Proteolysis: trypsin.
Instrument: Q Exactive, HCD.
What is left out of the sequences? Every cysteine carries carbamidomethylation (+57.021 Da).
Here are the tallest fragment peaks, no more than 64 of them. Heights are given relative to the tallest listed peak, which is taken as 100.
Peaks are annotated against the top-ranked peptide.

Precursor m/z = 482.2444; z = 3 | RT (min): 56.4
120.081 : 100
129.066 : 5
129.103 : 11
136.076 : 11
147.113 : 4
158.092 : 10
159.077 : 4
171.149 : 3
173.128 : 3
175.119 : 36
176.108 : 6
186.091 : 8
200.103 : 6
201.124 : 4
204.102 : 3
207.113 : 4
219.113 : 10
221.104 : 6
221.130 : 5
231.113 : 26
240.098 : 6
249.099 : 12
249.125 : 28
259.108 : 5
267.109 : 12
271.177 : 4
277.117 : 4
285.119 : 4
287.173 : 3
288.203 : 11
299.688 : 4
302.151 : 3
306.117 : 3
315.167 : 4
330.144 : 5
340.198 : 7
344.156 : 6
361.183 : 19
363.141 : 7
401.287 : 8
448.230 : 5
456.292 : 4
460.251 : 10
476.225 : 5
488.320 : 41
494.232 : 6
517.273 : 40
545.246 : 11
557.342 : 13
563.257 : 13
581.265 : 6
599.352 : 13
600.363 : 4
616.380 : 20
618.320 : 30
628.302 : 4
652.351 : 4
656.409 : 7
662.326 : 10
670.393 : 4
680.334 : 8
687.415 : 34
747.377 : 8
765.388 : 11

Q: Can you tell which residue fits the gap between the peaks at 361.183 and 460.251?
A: The distance between the peaks is 99.068, which fits the residue mass of valine (V), 99.068.

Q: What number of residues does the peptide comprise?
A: It has 14 residues.

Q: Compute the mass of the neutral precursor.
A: Computed: 1443.711 Da. Method: (m/z − 1.00728) × 3.

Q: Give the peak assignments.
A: 175.119 [y1 +R] | 361.183 [y3 +GE] | 460.251 [y4 +V] | 517.273 [y5 +G] | 618.320 [y6 +T] | 765.388 [y7 +F] | 267.109 [b2 +EH] | 494.232 [b5 +GGL] | 581.265 [b6 +S] | 680.334 [b7 +V] | 158.092 [y1-NH3] | 344.156 [y3-NH3] | 747.377 [y7-H2O] | 249.099 [b2-H2O] | 306.117 [b3-H2O] | 363.141 [b4-H2O] | 476.225 [b5-H2O] | 563.257 [b6-H2O] | 662.326 [b7-H2O] | 159.077 [TG internal] | 173.128 [LS-CO internal] | 201.124 [LS internal] | 221.130 [FT-CO internal] | 231.113 [FT-H2O internal] | 249.125 [FT internal] | 315.167 [GGLS internal] | 120.081 [immonium F]

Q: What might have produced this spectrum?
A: EHGGLSVFTGVGER (high)

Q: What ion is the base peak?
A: m/z 120.081 is immonium F: the immonium ion of phenylalanine.